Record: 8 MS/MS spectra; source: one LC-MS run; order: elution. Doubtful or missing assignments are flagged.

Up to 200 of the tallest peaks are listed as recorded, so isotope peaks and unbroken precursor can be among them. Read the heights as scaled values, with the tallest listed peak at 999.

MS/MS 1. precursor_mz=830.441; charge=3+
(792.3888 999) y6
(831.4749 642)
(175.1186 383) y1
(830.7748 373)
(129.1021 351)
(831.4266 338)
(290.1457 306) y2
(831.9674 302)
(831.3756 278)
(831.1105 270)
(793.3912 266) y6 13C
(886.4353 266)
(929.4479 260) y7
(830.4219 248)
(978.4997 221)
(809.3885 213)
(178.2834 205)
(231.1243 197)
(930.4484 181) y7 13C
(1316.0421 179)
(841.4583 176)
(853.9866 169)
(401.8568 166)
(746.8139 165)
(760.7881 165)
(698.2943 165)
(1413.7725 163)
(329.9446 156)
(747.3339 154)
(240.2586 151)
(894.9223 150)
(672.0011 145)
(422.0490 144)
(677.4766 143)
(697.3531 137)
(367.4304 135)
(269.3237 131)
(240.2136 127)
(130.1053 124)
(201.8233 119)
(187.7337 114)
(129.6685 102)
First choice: KVIGHLAHGNLEYKHPYLEDR
Probability correct: 60%
Other possibilities: something unlisted (40%)

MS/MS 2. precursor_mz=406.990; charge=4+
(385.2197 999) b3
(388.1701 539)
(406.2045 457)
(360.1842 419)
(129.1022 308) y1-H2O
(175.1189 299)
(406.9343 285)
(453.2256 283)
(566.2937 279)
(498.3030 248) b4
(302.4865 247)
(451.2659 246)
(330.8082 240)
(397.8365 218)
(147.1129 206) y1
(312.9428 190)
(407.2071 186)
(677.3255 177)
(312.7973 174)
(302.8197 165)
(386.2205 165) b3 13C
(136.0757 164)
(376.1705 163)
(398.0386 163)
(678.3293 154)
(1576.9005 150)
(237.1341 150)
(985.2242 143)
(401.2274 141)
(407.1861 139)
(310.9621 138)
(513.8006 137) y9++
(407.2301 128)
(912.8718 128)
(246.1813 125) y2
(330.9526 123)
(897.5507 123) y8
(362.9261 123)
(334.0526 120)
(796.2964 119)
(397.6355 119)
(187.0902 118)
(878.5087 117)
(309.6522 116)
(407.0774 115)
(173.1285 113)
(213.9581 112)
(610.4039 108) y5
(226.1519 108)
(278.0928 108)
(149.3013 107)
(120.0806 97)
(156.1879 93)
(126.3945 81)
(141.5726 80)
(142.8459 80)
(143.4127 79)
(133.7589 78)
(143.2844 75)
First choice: RLDITESTVKVHVK
Probability correct: 98%
Theoretical neutral mass: 1623.9308 Da
Bonds covered: 7 of 13
Organism: Escherichia coli

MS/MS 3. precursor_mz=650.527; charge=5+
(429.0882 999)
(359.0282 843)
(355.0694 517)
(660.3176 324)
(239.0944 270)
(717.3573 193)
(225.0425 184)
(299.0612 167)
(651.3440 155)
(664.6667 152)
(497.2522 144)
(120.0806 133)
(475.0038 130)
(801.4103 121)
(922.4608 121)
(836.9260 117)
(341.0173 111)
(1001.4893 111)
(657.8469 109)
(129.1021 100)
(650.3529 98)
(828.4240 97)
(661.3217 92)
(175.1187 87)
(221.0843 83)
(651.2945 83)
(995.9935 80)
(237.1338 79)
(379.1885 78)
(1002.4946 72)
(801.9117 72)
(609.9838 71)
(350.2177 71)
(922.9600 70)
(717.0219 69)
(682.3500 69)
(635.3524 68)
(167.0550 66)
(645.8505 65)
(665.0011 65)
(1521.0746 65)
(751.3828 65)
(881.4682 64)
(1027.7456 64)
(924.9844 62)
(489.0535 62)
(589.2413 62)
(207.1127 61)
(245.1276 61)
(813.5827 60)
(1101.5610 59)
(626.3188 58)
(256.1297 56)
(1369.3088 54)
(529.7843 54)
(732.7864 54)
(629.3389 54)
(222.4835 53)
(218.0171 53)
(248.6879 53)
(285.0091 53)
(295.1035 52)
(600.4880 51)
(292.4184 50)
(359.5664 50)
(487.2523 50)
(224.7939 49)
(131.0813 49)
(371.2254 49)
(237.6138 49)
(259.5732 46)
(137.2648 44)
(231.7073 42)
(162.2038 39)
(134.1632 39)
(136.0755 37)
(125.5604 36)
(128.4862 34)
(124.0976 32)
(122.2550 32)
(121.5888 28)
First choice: not identified

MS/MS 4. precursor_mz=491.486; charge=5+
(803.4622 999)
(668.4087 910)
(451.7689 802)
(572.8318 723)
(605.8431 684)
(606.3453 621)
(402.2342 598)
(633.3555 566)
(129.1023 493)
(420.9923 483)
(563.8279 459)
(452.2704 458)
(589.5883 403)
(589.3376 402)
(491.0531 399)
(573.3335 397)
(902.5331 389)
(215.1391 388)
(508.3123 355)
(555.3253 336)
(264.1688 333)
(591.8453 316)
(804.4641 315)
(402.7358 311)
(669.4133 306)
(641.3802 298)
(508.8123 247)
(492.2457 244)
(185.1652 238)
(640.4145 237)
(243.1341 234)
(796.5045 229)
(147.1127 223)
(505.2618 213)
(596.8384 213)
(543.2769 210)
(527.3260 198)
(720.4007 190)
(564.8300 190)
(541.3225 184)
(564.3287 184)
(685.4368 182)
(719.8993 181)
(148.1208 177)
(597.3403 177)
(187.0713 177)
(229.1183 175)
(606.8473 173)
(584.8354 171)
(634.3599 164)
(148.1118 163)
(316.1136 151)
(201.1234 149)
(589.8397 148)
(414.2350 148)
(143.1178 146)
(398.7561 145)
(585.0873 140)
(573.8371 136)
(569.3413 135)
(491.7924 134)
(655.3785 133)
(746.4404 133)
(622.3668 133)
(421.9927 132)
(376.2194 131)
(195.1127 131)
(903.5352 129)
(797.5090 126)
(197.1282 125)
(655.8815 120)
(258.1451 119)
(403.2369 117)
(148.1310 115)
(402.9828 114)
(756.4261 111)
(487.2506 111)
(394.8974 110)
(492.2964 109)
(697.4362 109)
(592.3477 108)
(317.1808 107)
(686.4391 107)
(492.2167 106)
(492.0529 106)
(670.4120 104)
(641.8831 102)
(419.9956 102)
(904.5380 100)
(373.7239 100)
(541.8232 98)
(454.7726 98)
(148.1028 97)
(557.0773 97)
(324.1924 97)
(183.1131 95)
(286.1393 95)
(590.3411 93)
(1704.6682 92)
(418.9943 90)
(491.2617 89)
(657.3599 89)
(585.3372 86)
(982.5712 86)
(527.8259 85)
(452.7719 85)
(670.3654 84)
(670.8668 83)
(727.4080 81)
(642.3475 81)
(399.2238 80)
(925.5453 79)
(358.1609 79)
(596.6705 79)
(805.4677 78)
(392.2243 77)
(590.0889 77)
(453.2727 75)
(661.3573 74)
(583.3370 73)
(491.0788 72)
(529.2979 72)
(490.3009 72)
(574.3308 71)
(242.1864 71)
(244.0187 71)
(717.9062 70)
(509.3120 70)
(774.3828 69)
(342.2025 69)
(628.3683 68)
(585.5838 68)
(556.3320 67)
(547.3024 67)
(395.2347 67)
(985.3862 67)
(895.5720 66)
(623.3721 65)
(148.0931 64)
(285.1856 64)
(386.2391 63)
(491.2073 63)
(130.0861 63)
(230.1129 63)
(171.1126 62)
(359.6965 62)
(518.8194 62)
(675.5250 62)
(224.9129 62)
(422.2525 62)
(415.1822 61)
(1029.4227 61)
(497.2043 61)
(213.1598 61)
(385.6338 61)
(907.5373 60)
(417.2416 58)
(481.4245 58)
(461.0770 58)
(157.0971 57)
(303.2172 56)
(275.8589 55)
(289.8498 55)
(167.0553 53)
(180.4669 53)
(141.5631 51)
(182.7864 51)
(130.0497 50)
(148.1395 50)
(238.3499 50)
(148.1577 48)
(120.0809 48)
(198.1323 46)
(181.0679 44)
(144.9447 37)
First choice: unidentified

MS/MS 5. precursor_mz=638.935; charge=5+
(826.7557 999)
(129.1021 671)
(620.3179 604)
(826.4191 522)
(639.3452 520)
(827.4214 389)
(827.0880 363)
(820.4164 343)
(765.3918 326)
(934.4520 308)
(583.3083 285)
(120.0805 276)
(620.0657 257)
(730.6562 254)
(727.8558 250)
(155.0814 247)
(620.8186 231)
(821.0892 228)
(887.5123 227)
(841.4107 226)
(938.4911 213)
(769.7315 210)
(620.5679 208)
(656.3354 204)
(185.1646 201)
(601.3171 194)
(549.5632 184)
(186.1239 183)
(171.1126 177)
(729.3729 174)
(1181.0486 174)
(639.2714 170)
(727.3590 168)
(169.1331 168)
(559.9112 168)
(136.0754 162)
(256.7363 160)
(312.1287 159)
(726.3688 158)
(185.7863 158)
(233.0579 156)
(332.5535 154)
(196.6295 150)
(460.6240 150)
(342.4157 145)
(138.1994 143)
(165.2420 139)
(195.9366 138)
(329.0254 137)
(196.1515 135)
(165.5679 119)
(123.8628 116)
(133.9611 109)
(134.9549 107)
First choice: no peptide assigned

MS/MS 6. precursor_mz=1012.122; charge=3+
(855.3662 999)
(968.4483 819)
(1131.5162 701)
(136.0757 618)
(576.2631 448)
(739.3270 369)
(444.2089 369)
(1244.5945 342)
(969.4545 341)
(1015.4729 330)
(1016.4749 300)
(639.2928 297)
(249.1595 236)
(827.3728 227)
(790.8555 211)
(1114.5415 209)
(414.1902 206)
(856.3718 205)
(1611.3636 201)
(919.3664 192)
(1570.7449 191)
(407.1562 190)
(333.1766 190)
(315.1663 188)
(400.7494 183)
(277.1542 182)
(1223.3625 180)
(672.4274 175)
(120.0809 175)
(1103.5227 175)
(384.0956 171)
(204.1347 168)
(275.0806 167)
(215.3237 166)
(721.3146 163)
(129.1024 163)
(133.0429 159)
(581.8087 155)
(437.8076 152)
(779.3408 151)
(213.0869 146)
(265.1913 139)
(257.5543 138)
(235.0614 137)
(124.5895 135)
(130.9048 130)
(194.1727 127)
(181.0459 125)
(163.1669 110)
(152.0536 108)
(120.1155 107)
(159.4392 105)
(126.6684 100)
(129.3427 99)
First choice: unassigned

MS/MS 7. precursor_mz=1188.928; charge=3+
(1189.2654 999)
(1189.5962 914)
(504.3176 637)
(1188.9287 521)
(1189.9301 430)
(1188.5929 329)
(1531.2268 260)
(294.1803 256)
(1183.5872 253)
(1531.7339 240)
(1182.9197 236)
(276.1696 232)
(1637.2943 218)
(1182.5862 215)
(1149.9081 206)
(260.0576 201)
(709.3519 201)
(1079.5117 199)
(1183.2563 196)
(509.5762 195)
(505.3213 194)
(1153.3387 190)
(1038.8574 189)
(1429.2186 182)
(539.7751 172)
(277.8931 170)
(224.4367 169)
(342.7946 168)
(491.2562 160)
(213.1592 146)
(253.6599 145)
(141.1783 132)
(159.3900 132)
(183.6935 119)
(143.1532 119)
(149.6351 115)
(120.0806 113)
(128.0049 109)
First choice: no peptide assigned

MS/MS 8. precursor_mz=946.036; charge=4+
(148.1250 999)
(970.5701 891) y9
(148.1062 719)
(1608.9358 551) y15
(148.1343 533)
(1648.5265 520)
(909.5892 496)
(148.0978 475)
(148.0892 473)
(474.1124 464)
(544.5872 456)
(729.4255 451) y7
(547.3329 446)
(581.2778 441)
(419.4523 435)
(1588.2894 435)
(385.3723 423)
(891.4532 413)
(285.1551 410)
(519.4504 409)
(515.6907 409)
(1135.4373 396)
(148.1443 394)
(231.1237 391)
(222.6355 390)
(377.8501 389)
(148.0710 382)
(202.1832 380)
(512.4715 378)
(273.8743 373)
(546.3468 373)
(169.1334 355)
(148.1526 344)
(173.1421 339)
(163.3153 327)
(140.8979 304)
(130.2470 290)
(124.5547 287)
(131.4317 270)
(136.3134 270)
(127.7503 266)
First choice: IDTEGALLGNIILQVLESHGVPTVNKVQLGTTPVVR
Probability correct: 60%
Other possibilities: something unlisted (40%)

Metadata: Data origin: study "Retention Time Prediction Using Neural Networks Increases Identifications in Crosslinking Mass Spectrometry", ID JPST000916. Sample source (organism): Escherichia coli. The study develops a neural network (xiRT) to predict chromatographic retention times of crosslinked peptides and uses them to rescore crosslink identifications. Data come from a DSS-crosslinked E. coli lysate separated by SEC, SCX, hSAX and reversed-phase chromatography, and from a crosslinked Fanconi anaemia monoubiquitin ligase complex separated by SCX and reversed phase. Experimental condition: material: Fanconi anaemia monoubiquitin ligase complex; extract: SCX fractionation; fraction: SCX 25 to 28. Protein digestion was performed with trypsin. Instrument used: Q Exactive.